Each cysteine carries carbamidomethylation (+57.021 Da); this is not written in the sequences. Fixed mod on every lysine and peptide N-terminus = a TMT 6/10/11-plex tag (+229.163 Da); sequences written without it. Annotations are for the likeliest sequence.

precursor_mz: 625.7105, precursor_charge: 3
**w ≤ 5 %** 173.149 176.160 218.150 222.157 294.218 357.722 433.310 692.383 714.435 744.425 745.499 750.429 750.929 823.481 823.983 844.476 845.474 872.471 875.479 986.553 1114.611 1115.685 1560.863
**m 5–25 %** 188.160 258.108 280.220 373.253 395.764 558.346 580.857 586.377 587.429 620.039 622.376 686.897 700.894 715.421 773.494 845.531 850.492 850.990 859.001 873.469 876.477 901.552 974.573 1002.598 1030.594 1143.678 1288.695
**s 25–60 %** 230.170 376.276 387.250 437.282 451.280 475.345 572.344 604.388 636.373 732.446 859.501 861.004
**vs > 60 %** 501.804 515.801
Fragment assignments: 515.801 b5++ | 230.170 whole tag | 376.276 y1 | 475.345 y2 | 387.250 b3++ | 451.280 b4++ | 636.373 b7++ | 604.388 y3 | 572.344 b6++ | 732.446 y4 | 700.894 b8++ | 1030.594 b5 | 715.421 y4-NH3 | 620.039 parent-NH3+++ | 845.531 y5 | 773.494 b3 | 1002.598 a5 | 901.552 b4 | 587.429 b1 | 1143.678 b6 | 586.377 y3-H2O | 974.573 y6 | 258.108 int. EQ | 1288.695 y9 | 745.499 a3 | 357.722 y4-H2O++ | 294.218 b1++ | 714.435 y4-H2O | 692.383 b8-NH3++ | 750.929 b9++ M+1 | 750.429 b9++ | 1115.685 a6
Possible sequences:
1) KGEQELQEVK, probability 99%
Modifications: only the fixed ones | Calculated monoisotopic mass: 1874.1082 Da | Intensity explained: 63% | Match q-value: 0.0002 | Source protein: Amino acid transporter (Slc1a4, A6JQ21) | Residues the ladder does not order: G2-E3

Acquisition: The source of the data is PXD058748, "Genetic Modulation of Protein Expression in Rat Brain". The sample under study is from Rattus norvegicus. Recorded for this sample: material: whole brain. Digestion enzyme: trypsin. Measured on Orbitrap Fusion (HCD).